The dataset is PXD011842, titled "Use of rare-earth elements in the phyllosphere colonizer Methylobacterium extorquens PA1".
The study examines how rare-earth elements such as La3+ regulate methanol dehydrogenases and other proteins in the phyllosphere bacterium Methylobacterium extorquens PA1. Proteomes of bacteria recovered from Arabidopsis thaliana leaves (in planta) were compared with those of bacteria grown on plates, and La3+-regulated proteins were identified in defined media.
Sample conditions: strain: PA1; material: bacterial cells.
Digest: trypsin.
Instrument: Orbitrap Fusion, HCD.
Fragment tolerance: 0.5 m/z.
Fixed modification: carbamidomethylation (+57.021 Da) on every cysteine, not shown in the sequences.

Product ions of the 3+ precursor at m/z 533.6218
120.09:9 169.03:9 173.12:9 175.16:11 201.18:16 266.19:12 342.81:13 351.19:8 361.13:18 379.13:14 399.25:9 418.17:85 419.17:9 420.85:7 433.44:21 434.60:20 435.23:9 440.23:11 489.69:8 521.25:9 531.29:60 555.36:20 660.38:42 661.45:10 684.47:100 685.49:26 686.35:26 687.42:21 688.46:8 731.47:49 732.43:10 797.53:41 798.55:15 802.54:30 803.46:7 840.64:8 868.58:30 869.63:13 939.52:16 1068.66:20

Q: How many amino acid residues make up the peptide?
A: It contains 15 residues.

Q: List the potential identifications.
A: RAVLDELAAELGGER
Chance of being right: 99%
Could also be: n/a

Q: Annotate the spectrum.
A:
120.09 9 ?
169.03 9 ?
173.12 9 ?
175.16 11 y1
201.18 16 ?
266.19 12 y5++
342.81 13 b6++
351.19 8 ?
361.13 18 y3
379.13 14 ?
399.25 9 b7++
418.17 85 y4
419.17 9 y4 M+1
420.85 7 ?
433.44 21 ?
434.60 20 ?
435.23 9 b8++
440.23 11 b4
489.69 8 ?
521.25 9 ?
531.29 60 y5
555.36 20 b5
660.38 42 y6
661.45 10 y6 M+1
684.47 100 b6
685.49 26 b6 M+1
686.35 26 y13++
687.42 21 ?
688.46 8 ?
731.47 49 y7
732.43 10 y7 M+1
797.53 41 b7
798.55 15 b7 M+1
802.54 30 y8
803.46 7 y8 M+1
840.64 8 ?
868.58 30 b8
869.63 13 b8 M+1
939.52 16 b9
1068.66 20 b10

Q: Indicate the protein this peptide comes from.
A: 3-oxoacyl-[acyl-carrier-protein] reductase (fabG, A0A1P8QKX0), residues 40 to 54.